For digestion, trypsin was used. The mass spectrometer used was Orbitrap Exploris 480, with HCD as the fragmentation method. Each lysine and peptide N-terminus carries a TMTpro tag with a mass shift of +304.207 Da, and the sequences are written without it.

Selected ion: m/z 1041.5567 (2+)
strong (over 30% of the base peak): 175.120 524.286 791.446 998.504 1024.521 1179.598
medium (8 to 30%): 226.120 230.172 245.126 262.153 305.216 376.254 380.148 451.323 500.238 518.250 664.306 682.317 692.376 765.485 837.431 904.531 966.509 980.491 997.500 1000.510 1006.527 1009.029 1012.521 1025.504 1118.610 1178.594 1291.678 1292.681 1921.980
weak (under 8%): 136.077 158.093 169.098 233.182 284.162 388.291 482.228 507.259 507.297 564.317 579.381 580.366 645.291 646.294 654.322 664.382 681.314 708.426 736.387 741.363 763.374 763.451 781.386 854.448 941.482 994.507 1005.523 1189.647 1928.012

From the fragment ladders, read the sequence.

The precursor ion (m/z 1041.5567, charge 2+) has a neutral mass of 2081.099 Da.

The y ladder begins at 19.018 (water plus a proton) and is read from the C-terminus:
y1 451.323: +432.305 = K(+304.21)
y2 580.366: +129.043 = E
y3 708.426: +128.060 = Q
y5 966.509: +258.083 = possibly E + E
y7 1178.594: +212.085 = a gap that may be D + P (this step gives no order)
y8 1291.678: +113.084 = L/I
Spacing between the final y ion and MH+: 790.43 = an unread stretch

Reading the b ions from the N-terminus, with a proton (1.007) as the start:
b1 376.254: +375.247 = A with the terminal +304.21
b2 507.297: +131.043 = M
b3 564.317: +57.020 = G
b4 692.376: +128.059 = Q
b5 791.446: +99.070 = V
b6 904.531: +113.085 = L/I

Result: AMGQVL[212.085 Da][258.083 Da]QEK, incomplete where a mass is shown. L stands for leucine or isoleucine, which have the same mass.

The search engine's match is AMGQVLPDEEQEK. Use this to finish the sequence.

212.085 Da is PD, whose residues add up to 212.080.
258.083 Da is EE, whose residues add up to 258.085.
The whole peptide comes to 2081.096 Da, against 2081.099 measured.

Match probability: 90%
Ion assignments: 305.22 is cleaved tag, 376.25 is b1, 451.32 is y1, 507.30 is b2, 564.32 is b3, 580.37 is y2, 664.38 is a4, 692.38 is b4, 708.43 is y3, 763.45 is a5, 791.45 is b5, 904.53 is b6, 966.51 is y5, 1178.59 is y7, 1179.60 is y7 isotope, 1291.68 is y8, 1292.68 is y8 isotope
Another precursor seems to contribute: DSTQTPAIAPQSQPAATDSSVSVQK/3 at m/z 1041.55, with 579.38 is y2, 736.39 is b4, 765.49 is y4, 837.43 is b5, 1005.52 is b7, 1118.61 is b8, 1189.65 is b9